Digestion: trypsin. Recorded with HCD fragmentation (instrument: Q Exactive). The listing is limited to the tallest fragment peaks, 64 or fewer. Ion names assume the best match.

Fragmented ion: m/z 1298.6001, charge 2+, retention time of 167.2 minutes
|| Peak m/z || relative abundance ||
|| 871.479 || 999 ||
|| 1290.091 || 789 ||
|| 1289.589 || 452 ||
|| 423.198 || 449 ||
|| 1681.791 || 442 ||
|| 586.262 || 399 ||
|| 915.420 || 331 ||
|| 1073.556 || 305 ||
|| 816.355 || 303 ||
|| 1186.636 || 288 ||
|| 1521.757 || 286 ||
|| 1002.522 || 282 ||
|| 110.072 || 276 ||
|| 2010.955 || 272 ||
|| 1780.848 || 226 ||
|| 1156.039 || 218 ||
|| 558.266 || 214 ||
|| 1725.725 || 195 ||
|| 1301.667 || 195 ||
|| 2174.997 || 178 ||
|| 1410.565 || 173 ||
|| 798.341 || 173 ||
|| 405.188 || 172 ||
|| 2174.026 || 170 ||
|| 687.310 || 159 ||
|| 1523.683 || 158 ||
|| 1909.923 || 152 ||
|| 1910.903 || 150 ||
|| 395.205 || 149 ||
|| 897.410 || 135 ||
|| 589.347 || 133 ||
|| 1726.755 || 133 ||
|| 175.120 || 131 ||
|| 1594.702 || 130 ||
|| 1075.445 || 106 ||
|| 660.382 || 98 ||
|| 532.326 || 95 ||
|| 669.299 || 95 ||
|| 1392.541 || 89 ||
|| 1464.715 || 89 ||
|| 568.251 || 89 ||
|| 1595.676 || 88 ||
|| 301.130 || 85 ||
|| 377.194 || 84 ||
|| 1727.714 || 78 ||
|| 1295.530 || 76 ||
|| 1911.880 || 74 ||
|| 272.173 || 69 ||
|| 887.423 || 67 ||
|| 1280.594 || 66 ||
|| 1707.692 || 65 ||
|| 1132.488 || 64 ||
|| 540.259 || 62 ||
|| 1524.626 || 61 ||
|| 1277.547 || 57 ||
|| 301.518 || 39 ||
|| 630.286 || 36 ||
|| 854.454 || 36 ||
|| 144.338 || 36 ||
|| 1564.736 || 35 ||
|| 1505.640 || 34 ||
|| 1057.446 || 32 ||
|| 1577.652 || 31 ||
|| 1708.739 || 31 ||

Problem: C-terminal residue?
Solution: R = arginine.

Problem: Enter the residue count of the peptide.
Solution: Peptide length = 23 residues.

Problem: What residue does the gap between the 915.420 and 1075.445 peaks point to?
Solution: The separation is 160.025, consistent with cysteine (C) with carbamidomethylation at residue mass 160.031.

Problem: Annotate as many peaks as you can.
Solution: 110.072 (immonium H) | 175.120 (y1) | 301.130 (int(HY)) | 395.205 (a4) | 405.188 (b4-H2O) | 423.198 (b4) | 532.326 (y4) | 558.266 (a5) | 568.251 (b5-H2O) | 586.262 (b5) | 589.347 (y5) | 660.382 (y6) | 669.299 (b6-H2O) | 687.310 (b6) | 798.341 (b7-H2O) | 816.355 (b7) | 854.454 (y8-NH3) | 871.479 (y8) | 887.423 (a8) | 897.410 (b8-H2O) | 915.420 (b8) | 1002.522 (y9) | 1057.446 (b9-H2O) | 1073.556 (y10) | 1075.445 (b9) | 1132.488 (b10) | 1156.039 (y20²⁺) | 1186.636 (y11) | 1277.547 (b11-H2O) | 1289.589 (parent-H2O²⁺) | 1290.091 (parent-NH3²⁺) | 1295.530 (b11) | 1301.667 (y12) | 1392.541 (b12-H2O) | 1410.565 (b12) | 1464.715 (y13) | 1505.640 (b13-H2O) | 1521.757 (y14) | 1594.702 (b14) | 1681.791 (y15) | 1707.692 (b15-H2O) | 1725.725 (b15) | 1780.848 (y16) | 1909.923 (y17) | 2010.955 (y18) | 2174.026 (y19)

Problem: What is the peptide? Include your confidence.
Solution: EGVHYTEVC[Carbamidomethyl]GYDIAMPNAGPLFR 99%

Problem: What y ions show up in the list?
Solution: y1, y4, y5, y6, y8, y9, y10, y11, y12, y13, y14, y15, y16, y17, y18, y19 and y20.

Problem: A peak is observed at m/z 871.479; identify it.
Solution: m/z 871.479 is due to y8, that is, the last 8 residues (PNAGPLFR), charge 1+.

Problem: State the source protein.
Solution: Tripeptidyl-peptidase 2 (TPP2, A0A1D5P774, Gallus gallus), residues 662 to 684.